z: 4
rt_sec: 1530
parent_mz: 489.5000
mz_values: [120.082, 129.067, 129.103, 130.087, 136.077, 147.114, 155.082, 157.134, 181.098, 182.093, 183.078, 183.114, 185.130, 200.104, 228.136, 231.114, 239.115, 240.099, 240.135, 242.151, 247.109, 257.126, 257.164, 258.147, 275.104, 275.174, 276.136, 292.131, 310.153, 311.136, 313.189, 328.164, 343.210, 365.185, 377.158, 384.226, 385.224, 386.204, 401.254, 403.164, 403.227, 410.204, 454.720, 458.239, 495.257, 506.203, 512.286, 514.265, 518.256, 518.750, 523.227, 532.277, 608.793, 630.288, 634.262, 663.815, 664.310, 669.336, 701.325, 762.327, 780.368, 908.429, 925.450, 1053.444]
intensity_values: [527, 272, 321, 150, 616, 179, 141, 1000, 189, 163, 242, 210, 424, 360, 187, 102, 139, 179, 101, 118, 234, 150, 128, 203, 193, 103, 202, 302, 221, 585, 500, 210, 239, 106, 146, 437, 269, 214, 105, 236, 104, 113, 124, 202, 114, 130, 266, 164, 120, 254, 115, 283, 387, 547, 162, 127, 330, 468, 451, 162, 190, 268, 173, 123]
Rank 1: ALQAQVQYQQQHEQQK
Estimated confidence: 99%
Next best: none
Elemental formula: C83H131N27O28 | Share of listed intensity explained: 59% | Backbone bonds with an ion: 10 of 15 | From protein: Spindle assembly abnormal protein 6 homolog (SASS6, Q6UVJ0) | Protein positions: 221-236 | Order taken from the database: A1-L2, V6-Q7, Y8-Q9, E13-Q14
Marked peaks: y1-18 at 129.10, y1-17 at 130.09, imm. Y at 136.08, y1 at 147.11, a2 at 157.13, b2 at 185.13, internal-QA at 200.10, internal-QV at 228.14, internal-LQ at 242.15, internal-QQ at 257.13, y2-18 at 257.16, y2-17 at 258.15, y2 at 275.17, internal-QY at 292.13, b3 at 313.19, internal-QAQ at 328.16, b4 at 384.23, y3-18 at 385.22, y3-17 at 386.20, y7-17^2 at 454.72, b5-17 at 495.26, b5 at 512.29, y4-18 at 514.27, y8-18^2 at 518.26, y8-17^2 at 518.75, internal-QQHE at 523.23, y4 at 532.28, y9^2 at 608.79, y10-18^2 at 663.82, y10-17^2 at 664.31, y5 at 669.34, y6-17 at 780.37, y7-17 at 908.43, y7 at 925.45

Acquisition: The sample under study is from Homo sapiens. Enzymatic digestion was performed using trypsin. Fragmentation used: HCD.